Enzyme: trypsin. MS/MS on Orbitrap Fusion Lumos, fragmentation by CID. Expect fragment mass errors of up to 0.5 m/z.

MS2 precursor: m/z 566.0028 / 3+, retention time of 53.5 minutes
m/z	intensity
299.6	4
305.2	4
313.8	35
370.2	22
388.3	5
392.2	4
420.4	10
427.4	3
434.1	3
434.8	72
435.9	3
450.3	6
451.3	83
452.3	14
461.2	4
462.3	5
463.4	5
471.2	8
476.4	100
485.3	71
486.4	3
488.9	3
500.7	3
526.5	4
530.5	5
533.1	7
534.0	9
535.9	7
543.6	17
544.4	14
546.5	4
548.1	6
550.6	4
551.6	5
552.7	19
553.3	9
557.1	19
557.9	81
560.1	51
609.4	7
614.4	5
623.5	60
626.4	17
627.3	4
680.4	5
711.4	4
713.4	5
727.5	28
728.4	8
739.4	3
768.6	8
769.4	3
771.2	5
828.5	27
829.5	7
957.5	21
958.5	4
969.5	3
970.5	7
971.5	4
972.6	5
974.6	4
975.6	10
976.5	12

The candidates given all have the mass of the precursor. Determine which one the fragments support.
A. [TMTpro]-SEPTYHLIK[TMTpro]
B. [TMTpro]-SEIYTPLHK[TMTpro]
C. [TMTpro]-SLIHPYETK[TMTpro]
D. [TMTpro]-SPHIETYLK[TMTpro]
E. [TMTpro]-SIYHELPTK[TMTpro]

Option D, [TMTpro]-SPHIETYLK[TMTpro].

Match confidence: 0.99
Labelled peaks:
- y1, 451.3
- y3, 727.5
- y4, 828.5
- y5, 957.5
- y6²⁺, 535.9
- b1, 392.2
- b3, 626.4
- b3²⁺, 313.8
- b4, 739.4
- b4²⁺, 370.2
- b5²⁺, 434.8
- b6, 969.5
- b6²⁺, 485.3
- b8²⁺, 623.5
- b2-H2O, 471.2
- b6-H2O²⁺, 476.4
- b7-H2O²⁺, 557.9
- precursor-H2O³⁺, 560.1
- y1 isotope, 452.3
- b3 isotope, 627.3
- y3 isotope, 728.4
- y4 isotope, 829.5
- y5 isotope, 958.5